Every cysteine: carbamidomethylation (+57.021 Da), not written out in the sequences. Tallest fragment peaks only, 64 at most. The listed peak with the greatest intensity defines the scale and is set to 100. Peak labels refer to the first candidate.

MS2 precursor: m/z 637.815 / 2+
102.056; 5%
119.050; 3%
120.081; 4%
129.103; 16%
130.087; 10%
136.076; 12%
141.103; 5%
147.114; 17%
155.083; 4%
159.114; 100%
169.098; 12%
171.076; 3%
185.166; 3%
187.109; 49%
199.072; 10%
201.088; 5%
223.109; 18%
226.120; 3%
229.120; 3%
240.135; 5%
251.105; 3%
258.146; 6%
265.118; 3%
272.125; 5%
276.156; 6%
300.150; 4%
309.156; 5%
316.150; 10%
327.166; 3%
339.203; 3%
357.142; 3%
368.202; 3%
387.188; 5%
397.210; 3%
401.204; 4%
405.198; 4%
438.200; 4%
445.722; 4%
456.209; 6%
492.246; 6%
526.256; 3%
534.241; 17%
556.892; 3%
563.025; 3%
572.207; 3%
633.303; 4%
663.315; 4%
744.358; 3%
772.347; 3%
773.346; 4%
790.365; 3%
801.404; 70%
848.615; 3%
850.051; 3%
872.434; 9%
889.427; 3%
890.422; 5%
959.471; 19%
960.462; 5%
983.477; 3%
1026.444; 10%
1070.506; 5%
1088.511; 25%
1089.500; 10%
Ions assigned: 159.114 = a2 | 801.404 = y7 | 187.109 = b2 | 1088.511 = y10 | 959.471 = y9 | 147.114 = y1 | 534.241 = y4 | 129.103 = y1-H2O | 169.098 = b2-H2O | 130.087 = y1-NH3 | 316.150 = b3 | 872.434 = y8 | 276.156 = y2 | 456.209 = b5-H2O | 258.146 = y2-H2O | 387.188 = y3-H2O | 102.056 = imm(E) | 240.135 = internal APA | 1070.506 = y10-H2O | 401.204 = y7(2+) | 633.303 = y5 | 405.198 = y3 | 229.120 = internal VE | 397.210 = internal PAVE | 327.166 = internal SAPA | 339.203 = internal APAV
Top candidate: SVESAPAVEEEK (0.99)
Monoisotopic mass: 1273.6038 Da | From protein: TP53-binding protein 1 (TP53BP1, Q12888) | Location: 124-135 | Organism: Homo sapiens | Measured neutral mass: 1273.615 Da

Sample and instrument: The sample was prepared from Homo sapiens. Recorded for this sample: material: colorectal tissue, microdissected cells (FFPE); clinical group: adenoma. Frag. method: HCD.